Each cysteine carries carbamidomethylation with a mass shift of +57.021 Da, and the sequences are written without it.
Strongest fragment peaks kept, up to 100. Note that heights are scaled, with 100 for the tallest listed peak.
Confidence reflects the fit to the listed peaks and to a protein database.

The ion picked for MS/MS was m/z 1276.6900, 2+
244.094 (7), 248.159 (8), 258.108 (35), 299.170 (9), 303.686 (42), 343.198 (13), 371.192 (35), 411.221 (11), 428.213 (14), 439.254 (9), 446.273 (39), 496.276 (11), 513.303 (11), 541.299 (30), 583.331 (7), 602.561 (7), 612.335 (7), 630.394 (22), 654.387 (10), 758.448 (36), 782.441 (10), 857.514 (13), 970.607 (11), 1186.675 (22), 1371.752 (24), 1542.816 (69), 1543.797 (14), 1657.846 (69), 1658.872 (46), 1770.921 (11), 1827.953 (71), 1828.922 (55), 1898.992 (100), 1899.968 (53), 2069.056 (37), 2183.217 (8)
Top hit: AGEIIGIAGIDGNGQSELVQAITGLR [confident]
Modifications: none
Molecular formula: C109H186N32O38
Theoretical neutral mass: 2551.3606 Da
Precursor mass error: +1.9 ppm
Cleavages seen: 15 of 25
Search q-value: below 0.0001
Protein match: ABC transporter ATP-binding protein (IGS65_002670, A0AAX1K4I4)
Precursor neutral mass: 2551.365 Da
Order taken from the database: A1-E3, I5-G6, G12-N13, G14-Q15, S16-E17, A21-I22, T23-R26
Fragment annotation: 446.27 (y4), 630.39 (y6), 758.45 (y7), 857.51 (y8), 970.61 (y9), 1186.68 (y11), 1371.75 (y13), 1542.82 (y15), 1657.85 (y16), 1770.92 (y17), 1827.95 (y18), 1898.99 (y19), 258.11 (b3), 371.19 (b4), 541.30 (b6), 654.39 (b7), 782.44 (b9), 343.20 (a4), 513.30 (a6), 299.17 (internal-VQA)

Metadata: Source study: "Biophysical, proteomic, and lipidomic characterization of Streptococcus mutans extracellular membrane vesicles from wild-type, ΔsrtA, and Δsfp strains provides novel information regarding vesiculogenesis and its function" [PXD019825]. Taxonomy: Streptococcus mutans serotype C. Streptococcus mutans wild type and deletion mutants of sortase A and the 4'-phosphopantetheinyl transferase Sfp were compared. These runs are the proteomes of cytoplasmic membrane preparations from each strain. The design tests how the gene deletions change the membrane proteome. Sample conditions: material: cytoplasmic membrane; medium: Terleckyj defined medium; genotype: wild type. Protein digestion was performed with trypsin. Instrument | Q Exactive HF.